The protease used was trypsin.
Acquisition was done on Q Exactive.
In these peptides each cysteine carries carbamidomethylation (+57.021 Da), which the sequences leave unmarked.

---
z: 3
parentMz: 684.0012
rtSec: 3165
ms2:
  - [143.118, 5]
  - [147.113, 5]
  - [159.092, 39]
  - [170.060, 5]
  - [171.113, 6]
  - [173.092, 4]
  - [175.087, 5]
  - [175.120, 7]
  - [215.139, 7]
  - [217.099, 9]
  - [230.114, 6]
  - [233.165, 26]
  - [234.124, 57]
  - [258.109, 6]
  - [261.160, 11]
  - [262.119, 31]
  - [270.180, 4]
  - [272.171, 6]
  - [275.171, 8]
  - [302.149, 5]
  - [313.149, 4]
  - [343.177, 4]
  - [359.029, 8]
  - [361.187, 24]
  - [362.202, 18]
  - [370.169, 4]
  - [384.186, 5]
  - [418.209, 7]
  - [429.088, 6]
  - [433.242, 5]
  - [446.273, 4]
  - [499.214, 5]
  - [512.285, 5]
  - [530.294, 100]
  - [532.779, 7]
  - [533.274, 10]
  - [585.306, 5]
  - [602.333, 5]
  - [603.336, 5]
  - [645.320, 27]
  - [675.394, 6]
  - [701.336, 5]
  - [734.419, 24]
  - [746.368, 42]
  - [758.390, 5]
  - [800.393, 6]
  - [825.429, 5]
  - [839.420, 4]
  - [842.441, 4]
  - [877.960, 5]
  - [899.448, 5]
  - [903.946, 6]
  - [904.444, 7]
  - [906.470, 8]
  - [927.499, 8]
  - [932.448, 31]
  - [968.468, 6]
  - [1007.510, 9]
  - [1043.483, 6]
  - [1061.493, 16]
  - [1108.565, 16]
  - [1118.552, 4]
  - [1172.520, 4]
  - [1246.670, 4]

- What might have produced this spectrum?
  #1 NFVGLATGTQEWTDPASGAK	99%

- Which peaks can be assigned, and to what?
  147.11 (y1), 275.17 (y3), 362.20 (y4), 433.24 (y5), 530.29 (y6), 645.32 (y7), 746.37 (y8), 932.45 (y9), 1061.49 (y10), 968.47 (y19++), 262.12 (b2), 361.19 (b3), 418.21 (b4), 602.33 (b6), 1118.55 (b11), 173.09 (y4-NH3++), 512.29 (y6-H2O), 1043.48 (y10-H2O), 1172.52 (y11-NH3), 343.18 (b3-H2O), 585.31 (b6-NH3), 234.12 (a2), 143.12 (internal-GL-CO), 171.11 (internal-GL), 230.11 (internal-TQ), 258.11 (internal-QE), 270.18 (internal-VGL), 313.15 (internal-PASG), 384.19 (internal-PASGA), 159.09 (immonium W)

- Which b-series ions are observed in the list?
  b2, b3, b4, b6 and b11.